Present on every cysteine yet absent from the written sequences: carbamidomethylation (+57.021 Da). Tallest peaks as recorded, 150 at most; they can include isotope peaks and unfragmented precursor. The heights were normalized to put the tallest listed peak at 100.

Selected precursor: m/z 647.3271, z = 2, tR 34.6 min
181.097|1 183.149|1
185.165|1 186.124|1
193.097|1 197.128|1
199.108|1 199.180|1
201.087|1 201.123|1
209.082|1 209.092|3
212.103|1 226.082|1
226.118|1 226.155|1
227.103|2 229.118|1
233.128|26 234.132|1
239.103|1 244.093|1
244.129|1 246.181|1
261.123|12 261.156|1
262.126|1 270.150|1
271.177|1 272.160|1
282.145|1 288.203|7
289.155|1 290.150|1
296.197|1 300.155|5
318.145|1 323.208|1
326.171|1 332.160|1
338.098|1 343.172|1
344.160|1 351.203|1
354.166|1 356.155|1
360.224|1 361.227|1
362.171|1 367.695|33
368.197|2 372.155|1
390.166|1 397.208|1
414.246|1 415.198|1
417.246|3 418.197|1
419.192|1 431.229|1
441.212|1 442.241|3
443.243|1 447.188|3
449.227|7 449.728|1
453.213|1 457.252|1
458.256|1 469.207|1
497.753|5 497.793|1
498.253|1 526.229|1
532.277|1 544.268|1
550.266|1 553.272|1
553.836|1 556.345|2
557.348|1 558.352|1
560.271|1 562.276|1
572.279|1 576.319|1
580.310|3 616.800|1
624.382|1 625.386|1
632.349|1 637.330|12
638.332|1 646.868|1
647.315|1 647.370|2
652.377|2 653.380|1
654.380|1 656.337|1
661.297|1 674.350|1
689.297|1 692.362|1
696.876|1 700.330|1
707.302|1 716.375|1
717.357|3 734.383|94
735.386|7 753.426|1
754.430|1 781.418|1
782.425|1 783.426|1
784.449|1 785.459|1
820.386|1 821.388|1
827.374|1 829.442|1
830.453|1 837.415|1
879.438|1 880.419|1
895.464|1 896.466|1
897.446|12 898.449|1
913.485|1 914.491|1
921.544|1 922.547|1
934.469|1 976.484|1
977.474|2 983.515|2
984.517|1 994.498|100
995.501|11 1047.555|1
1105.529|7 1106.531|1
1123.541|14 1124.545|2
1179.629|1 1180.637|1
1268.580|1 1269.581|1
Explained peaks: internal EP-CO 199.108, internal VE-CO 201.123, internal EP-H2O 209.092, internal EP 227.103, internal VE 229.118, internal PY-CO 233.128, internal PY-CO iso1 234.132, internal PY 261.123, internal PY iso1 262.126, y2-NH3+ 271.177, a3+ 272.160, b3-H2O+ 282.145, y2+ 288.203, b3+ 300.155, internal YPG 318.145, internal VEP 326.171, y6++ 367.695, y6++ iso1 368.197, internal EPY-H2O 372.155, internal EPY 390.166, b4+ 397.208, internal PYPG 415.198, y3+ 417.246, internal PGYE 447.188, y7++ 449.227, y7++ iso1 449.728, y8++ 497.753, y8++ iso1 498.253, a5+ 532.277, y9-H2O++ 553.272, b5+ 560.271, y9++ 562.276, y4+ 580.310, y5+ 637.330, y5+ iso1 638.332, internal PYPGYE 707.302, y6-H2O+ 716.375, y6-NH3+ 717.357, y6+ 734.383, y6+ iso1 735.386, y7-H2O+ 879.438, y7-NH3+ 880.419, y7+ 897.446, y7+ iso1 898.449, y8-H2O+ 976.484, y8-NH3+ 977.474, y8+ 994.498, y8+ iso1 995.501, y9-H2O+ 1105.529, y9-H2O+ iso1 1106.531, y9+ 1123.541, y9+ iso1 1124.545
Proposed sequence: AVEPYPGYELR
How sure: 0.99
Next best: none close
Formula: C60H88N14O18; Calculated mass: 1292.6401 Da; Precursor error: -0.4 ppm; Bond coverage: 8 of 10; Taxon: Chaetomium thermophilum

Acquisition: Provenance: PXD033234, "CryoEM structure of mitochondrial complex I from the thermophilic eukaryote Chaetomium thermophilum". Source organism: Thermochaetoides thermophila. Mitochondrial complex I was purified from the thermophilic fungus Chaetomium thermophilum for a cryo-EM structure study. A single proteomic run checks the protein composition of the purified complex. Sample details: material: purified mitochondrial complex I. Digestion was done with trypsin. Data were collected with HCD fragmentation on Orbitrap Fusion Lumos.